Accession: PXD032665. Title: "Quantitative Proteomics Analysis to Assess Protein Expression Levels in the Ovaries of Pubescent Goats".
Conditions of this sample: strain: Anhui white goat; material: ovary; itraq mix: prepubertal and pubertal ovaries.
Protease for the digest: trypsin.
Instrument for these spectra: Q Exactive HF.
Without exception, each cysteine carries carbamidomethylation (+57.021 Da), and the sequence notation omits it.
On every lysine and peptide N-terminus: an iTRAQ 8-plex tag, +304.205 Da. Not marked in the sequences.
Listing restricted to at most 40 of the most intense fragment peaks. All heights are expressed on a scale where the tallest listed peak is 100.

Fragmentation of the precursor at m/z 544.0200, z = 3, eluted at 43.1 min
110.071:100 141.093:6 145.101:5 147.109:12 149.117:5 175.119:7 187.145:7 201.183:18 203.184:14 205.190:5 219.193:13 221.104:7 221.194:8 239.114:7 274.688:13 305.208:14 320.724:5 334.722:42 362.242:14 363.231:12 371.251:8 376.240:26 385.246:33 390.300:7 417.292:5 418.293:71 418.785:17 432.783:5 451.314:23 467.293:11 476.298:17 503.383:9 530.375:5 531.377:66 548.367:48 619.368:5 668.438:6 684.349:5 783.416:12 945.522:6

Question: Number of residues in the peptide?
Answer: 9 residues.

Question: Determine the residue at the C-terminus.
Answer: It is lysine (K).

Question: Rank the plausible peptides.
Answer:
1. LIHTLSLPK [99%]

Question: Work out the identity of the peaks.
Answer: 451.314 is y1, 548.367 is y2, 274.688 is y2²⁺, 418.293 is b1, 531.377 is b2, 668.438 is b3, 334.722 is b3²⁺, 385.246 is b4²⁺, 376.240 is b4-H2O²⁺, 432.783 is b5-H2O²⁺, 476.298 is b6-H2O²⁺, 390.300 is a1, 503.383 is a2, 221.104 is int. HT-H2O, 239.114 is int. HT, 110.071 is imm H, 305.208 is cleaved tag

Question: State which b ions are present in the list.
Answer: b1, b2, b3 and b4.

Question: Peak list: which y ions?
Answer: y1 and y2.